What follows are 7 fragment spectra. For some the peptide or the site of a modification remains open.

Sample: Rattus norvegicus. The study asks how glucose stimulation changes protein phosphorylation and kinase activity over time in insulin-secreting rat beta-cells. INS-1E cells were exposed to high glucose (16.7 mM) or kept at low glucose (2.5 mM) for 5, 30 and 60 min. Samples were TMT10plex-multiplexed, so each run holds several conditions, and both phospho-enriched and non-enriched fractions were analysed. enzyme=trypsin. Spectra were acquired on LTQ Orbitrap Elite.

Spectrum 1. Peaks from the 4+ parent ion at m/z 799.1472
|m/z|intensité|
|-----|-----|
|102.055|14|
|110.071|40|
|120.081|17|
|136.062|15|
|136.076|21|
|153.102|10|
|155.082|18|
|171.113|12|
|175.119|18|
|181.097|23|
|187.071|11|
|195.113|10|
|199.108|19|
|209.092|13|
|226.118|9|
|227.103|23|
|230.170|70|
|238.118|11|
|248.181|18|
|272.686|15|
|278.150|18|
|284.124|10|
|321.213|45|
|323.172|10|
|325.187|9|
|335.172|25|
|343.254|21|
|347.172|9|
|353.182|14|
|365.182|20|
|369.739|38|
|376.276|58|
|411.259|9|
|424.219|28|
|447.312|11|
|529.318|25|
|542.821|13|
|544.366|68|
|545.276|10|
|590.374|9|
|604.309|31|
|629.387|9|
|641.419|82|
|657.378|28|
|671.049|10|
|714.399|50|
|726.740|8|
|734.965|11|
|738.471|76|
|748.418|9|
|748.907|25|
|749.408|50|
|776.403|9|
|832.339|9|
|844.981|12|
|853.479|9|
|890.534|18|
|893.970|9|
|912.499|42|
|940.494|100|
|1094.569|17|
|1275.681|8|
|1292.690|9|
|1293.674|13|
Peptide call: [TMT6plex]-LGEQGPEPGPTPPQTPT[Phospho]PPST[Phospho]PPPAK[TMT6plex]
Confidence in the match: 25%
Next best: [TMT6plex]-LGEQGPEPGPTPPQT[Phospho]PTPPST[Phospho]PPPAK[TMT6plex] (15%); [TMT6plex]-LGEQGPEPGPTPPQT[Phospho]PT[Phospho]PPSTPPPAK[TMT6plex] (15%); [TMT6plex]-LGEQGPEPGPT[Phospho]PPQTPTPPST[Phospho]PPPAK[TMT6plex] (10%)
Too few site-determining ions to place the modification firmly.
Fragment assignments for the leading candidate:
376.276: y1
447.312: y2
544.366: y3
272.686: y3^2
641.419: y4
321.213: y4^2
738.471: y5
369.739: y5^2
343.254: b1
529.318: b3
657.378: b4
714.399: b5
940.494: b7
1094.569: b9
411.259: y6-H3PO4^2
912.499: a7
155.082: internal GP
171.113: internal PT-CO
181.097: internal PT-H2O
187.071: internal GE
195.113: internal PP
199.108: internal PT
209.092: internal PE-H2O
226.118: internal PQ
227.103: internal PE
284.124: internal GPE
323.172: internal PPQ
353.182: internal PGPT
424.219: internal TPPQ
102.055: immonium E
230.170: whole tag

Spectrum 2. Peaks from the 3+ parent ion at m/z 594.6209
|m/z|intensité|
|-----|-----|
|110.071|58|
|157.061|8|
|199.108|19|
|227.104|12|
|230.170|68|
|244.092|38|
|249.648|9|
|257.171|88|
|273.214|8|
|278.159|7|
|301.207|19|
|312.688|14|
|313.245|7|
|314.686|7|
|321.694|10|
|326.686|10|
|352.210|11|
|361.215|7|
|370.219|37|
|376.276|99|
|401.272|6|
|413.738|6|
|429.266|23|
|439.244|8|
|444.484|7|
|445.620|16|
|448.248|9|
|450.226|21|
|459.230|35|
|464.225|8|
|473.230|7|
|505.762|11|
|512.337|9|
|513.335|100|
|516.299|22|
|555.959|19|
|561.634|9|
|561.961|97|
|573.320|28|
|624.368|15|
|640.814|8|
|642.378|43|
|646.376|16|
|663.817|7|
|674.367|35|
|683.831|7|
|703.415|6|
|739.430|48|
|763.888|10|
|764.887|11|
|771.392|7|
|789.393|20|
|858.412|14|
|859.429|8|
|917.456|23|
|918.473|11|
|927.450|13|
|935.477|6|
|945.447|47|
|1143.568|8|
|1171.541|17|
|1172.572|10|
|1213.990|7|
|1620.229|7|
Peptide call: [TMT6plex]-AQSGTDS[Phospho]SPEHK[TMT6plex]
Confidence in the match: 70%
Next best: [TMT6plex]-AQSGTDSS[Phospho]PEHK[TMT6plex] (30%)
Too few site-determining ions to place the modification firmly.
Fragment assignments for the leading candidate:
376.276: y1
513.335: y2
257.171: y2^2
642.378: y3
321.694: y3^2
739.430: y4
370.219: y4^2
413.738: y5^2
301.207: b1
429.266: b2
516.299: b3
573.320: b4
674.367: b5
789.393: b6
624.368: y3-H2O
312.688: y3-H2O^2
361.215: y4-H2O^2
448.248: y6-H3PO4^2
505.762: y7-H3PO4^2
858.412: b7-H3PO4
945.447: b8-H3PO4
1171.541: b10-H3PO4
273.214: a1
401.272: a2
646.376: a5
561.961: parent-H3PO4^3
199.108: internal PE-CO
227.104: internal PE
110.071: immonium H
230.170: whole tag

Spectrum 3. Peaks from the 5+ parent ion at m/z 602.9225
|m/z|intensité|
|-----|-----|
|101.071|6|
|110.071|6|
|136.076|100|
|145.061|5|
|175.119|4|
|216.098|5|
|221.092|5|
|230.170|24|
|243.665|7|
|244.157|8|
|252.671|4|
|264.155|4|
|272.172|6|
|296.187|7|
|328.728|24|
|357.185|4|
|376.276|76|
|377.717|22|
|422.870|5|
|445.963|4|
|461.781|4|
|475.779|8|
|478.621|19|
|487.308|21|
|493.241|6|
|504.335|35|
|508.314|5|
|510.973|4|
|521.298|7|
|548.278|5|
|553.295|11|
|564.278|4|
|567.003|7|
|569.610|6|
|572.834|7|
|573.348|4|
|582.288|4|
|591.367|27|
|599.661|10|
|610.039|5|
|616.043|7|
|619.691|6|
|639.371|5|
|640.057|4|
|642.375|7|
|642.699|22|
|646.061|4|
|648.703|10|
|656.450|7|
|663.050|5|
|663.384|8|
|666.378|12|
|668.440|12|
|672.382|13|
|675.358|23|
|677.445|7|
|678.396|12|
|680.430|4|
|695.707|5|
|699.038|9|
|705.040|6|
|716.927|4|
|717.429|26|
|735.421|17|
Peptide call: [TMT6plex]-K[TMT6plex]S[Phospho]PVGK[TMT6plex]S[Phospho]PPATGSAYGSSQK[TMT6plex]
Confidence in the match: 70%
Next best: [TMT6plex]-K[TMT6plex]S[Phospho]PVGK[TMT6plex]SPPATGS[Phospho]AYGSSQK[TMT6plex] (10%); [TMT6plex]-K[TMT6plex]S[Phospho]PVGK[TMT6plex]SPPATGSAY[Phospho]GSSQK[TMT6plex] (10%); [TMT6plex]-K[TMT6plex]S[Phospho]PVGK[TMT6plex]SPPAT[Phospho]GSAYGSSQK[TMT6plex] (5%)
Too few site-determining ions to place the modification firmly.
Fragment assignments for the leading candidate:
376.276: y1
504.335: y2
252.671: y2^2
591.367: y3
296.187: y3^2
678.396: y4
735.421: y5
377.717: b2^2
475.779: b4^2
599.661: b10^3
705.040: b14^3
487.308: y2-NH3
244.157: y2-NH3^2
656.450: b2-H3PO4
328.728: b2-H3PO4^2
717.429: b7-H3PO4^2
145.061: internal GS
216.098: internal SQ
221.092: internal YG
564.278: internal GK[TMT6plex]S[Phospho]-H2O
582.288: internal GK[TMT6plex]S[Phospho]
101.071: immonium Q
136.076: immonium Y
230.170: whole tag

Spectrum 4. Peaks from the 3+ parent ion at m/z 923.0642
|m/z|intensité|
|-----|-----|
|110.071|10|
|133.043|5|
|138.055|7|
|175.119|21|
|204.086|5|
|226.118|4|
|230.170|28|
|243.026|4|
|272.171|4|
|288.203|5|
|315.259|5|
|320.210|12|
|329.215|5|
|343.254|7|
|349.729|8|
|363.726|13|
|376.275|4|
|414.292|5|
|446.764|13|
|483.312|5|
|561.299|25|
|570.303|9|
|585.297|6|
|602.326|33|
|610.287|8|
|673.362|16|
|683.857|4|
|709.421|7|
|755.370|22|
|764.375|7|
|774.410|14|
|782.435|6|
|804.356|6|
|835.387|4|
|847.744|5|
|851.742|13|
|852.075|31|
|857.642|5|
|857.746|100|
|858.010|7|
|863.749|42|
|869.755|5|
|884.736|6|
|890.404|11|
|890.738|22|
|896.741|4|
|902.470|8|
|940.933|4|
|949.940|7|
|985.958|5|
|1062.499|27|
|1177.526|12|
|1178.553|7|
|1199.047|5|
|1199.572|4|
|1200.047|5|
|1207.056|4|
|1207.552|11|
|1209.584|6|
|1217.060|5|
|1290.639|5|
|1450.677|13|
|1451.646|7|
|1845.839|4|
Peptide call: [TMT6plex]-LASRS[Phospho]PS[Phospho]NDC[Carbamidomethyl]LDC[Carbamidomethyl]QTAPSSGVR
Confidence in the match: 40%
Next best: [TMT6plex]-LAS[Phospho]RSPS[Phospho]NDC[Carbamidomethyl]LDC[Carbamidomethyl]QTAPSSGVR (40%); [TMT6plex]-LAS[Phospho]RS[Phospho]PSNDC[Carbamidomethyl]LDC[Carbamidomethyl]QTAPSSGVR (15%)
Too few site-determining ions to place the modification firmly.
Fragment assignments for the leading candidate:
175.119: y1
602.326: y6
673.362: y7
774.410: y8
902.470: y9
1062.499: y10
1177.526: y11
343.254: b1
414.292: b2
329.215: b4^2
585.297: y6-NH3
483.312: b3-H2O
320.210: b4-H2O^2
363.726: b5-H3PO4^2
610.287: b9-H3PO4^2
804.356: b12-H3PO4^2
315.259: a1
890.404: parent-H3PO4^3
133.043: immonium C(cam)
230.170: whole tag
890.738: parent-H3PO4^3 M+1

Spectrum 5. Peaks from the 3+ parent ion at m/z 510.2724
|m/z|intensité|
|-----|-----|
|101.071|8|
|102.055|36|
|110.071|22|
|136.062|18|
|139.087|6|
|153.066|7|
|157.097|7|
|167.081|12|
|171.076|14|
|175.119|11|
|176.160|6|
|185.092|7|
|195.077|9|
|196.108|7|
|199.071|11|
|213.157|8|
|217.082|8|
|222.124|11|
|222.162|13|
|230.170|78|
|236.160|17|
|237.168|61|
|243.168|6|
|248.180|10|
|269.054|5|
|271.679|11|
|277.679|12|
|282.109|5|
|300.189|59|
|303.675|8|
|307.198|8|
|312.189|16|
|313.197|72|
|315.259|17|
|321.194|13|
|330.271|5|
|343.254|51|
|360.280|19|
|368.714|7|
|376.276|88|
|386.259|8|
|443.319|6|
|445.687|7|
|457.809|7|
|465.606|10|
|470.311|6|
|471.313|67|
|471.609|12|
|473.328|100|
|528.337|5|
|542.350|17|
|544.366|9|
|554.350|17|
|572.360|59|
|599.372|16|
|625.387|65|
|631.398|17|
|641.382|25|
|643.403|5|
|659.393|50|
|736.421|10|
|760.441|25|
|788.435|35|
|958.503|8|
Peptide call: [TMT6plex]-IQTSETS[Phospho]PK[TMT6plex]
Confidence in the match: 99%
Next best: none found
Fragment assignments:
376.276: y1
473.328: y2
237.168: y2^2
343.254: b1
471.313: b2
572.360: b3
659.393: b4
788.435: b5
542.350: y3-H3PO4
271.679: y3-H3PO4^2
643.403: y4-H3PO4
554.350: b3-H2O
641.382: b4-H2O
958.503: b7-H3PO4
315.259: a1
443.319: a2
544.366: a3
631.398: a4
760.441: a5
199.071: internal SE-H2O
217.082: internal SE
269.054: internal TS[Phospho]
101.071: immonium Q
102.055: immonium E
230.170: whole tag

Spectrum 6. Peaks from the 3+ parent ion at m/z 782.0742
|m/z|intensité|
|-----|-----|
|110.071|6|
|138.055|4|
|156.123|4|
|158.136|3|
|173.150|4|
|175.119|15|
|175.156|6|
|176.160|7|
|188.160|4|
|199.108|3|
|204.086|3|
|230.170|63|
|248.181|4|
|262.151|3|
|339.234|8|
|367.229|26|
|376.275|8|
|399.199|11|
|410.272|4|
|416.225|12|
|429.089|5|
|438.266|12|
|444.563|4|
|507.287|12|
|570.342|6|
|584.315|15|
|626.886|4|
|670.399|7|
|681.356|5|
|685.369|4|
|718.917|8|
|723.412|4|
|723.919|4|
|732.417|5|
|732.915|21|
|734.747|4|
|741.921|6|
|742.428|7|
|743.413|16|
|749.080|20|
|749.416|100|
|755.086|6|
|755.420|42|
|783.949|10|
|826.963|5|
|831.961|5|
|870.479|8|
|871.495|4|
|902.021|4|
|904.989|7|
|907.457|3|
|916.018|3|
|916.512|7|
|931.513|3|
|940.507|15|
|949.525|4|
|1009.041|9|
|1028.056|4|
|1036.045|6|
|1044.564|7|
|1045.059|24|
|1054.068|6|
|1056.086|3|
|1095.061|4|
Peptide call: [TMT6plex]-HAS[Phospho]SSPESLK[TMT6plex]PTPAPGSR
Confidence in the match: 80%
Next best: [TMT6plex]-HASS[Phospho]SPESLK[TMT6plex]PTPAPGSR (15%); [TMT6plex]-HASSS[Phospho]PESLK[TMT6plex]PTPAPGSR (5%)
Too few site-determining ions to place the modification firmly.
Fragment assignments for the leading candidate:
175.119: y1
262.151: y2
416.225: y4
584.315: y6
685.369: y7
570.342: y9^2
626.886: y10^2
670.399: y11^2
826.963: y14^2
870.479: y15^2
367.229: b1
438.266: b2
399.199: y4-NH3
904.989: y16-H3PO4^2
940.507: y17-H3PO4^2
507.287: b3-H3PO4
681.356: b5-H3PO4
732.915: b10-H3PO4^2
831.961: b12-H3PO4^2
916.018: b14-H3PO4^2
339.234: a1
410.272: a2
749.416: parent-H3PO4^3
199.108: internal PT
110.071: immonium H
230.170: whole tag

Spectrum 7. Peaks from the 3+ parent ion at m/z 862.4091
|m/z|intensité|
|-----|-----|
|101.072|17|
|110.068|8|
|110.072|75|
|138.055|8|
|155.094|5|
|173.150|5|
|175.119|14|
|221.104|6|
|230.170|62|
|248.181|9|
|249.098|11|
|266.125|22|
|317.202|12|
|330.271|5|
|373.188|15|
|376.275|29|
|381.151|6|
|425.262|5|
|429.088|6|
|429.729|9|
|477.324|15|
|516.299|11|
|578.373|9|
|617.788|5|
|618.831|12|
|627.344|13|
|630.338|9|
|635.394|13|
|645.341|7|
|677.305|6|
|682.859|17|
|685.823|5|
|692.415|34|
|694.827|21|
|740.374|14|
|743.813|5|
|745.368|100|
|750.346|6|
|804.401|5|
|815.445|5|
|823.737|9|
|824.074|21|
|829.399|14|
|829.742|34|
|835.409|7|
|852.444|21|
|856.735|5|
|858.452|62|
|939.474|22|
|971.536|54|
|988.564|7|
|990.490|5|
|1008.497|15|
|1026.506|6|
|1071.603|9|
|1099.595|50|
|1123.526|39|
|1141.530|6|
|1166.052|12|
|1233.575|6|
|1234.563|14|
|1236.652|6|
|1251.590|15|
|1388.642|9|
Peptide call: [TMT6plex]-SQANDILQHQDS[Phospho]SC[Carbamidomethyl]GGTTK[TMT6plex]
Confidence in the match: 90%
Next best: [TMT6plex]-SQANDILQHQDSS[Phospho]C[Carbamidomethyl]GGTTK[TMT6plex] (5%)
Too few site-determining ions to place the modification firmly.
Fragment assignments for the leading candidate:
376.275: y1
477.324: y2
578.373: y3
635.394: y4
692.415: y5
852.444: y6
939.474: y7
743.813: y11^2
317.202: b1
516.299: b3
630.338: b4
745.368: b5
858.452: b6
971.536: b7
1099.595: b8
1236.652: b9
618.831: b9^2
682.859: b10^2
740.374: b11^2
1008.497: y8-H3PO4
1123.526: y9-H3PO4
1251.590: y10-H3PO4
1388.642: y11-H3PO4
694.827: y11-H3PO4^2
1071.603: a8
829.742: parent-H3PO4^3
856.735: parent-NH3^3
266.125: internal QH
381.151: internal HQD
101.072: immonium Q
110.072: immonium H
230.170: whole tag